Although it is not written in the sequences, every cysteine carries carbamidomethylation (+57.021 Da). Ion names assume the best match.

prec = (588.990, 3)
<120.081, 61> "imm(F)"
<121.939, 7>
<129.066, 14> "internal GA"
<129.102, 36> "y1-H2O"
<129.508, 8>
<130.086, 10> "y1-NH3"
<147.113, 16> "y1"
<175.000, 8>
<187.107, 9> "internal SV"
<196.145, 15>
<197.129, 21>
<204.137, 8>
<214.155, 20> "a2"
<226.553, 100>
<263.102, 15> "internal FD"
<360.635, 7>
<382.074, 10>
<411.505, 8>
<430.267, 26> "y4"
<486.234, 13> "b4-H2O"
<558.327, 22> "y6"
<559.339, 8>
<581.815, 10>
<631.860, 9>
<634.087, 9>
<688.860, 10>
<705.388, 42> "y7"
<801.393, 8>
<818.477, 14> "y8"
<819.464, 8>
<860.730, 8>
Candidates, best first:
1. QIFDVTDKLFGAPSVK | 90%
Mods: none; Chemical formula: C82H129N19O24; Calculated mass: 1763.9458 Da; Protein: Dipeptide epimerase (SAMN02745226_00301, A0A1M7RXP0); Protein positions: 84-99; Taxon: Fervidobacterium gondwanense; Measured neutral mass: 1763.948 Da; Order not shown by the fragments: Q1-K8, G11-A12, P13-V15

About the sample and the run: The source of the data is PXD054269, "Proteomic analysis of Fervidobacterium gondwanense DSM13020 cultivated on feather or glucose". Origin (species): Fervidobacterium gondwanense DSM 13020. Enzyme used for proteolysis: trypsin. Measured on Orbitrap Exploris 480.